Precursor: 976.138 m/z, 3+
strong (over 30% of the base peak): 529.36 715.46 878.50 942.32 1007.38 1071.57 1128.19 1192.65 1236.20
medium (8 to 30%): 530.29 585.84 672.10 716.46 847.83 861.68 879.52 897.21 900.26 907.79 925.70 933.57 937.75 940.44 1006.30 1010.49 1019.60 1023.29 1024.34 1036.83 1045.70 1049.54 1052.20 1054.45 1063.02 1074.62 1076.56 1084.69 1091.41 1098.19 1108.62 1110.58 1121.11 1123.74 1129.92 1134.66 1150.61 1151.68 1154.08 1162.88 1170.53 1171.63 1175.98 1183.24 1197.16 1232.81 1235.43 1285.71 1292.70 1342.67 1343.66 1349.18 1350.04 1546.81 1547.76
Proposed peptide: no reliable match
Observed mass: 2925.392 Da

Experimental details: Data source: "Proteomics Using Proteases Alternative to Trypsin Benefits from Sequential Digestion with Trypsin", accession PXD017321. Organism of origin: Schizosaccharomyces pombe OY26. Recorded for this sample: strain: oy26; material: whole cell lysate; extract: in-gel digest with AspN. The digesting enzyme was Asp-N. Instrument: LTQ Orbitrap Elite (fragmentation by CID). Fragment masses are of low resolution, good to about 0.5 m/z.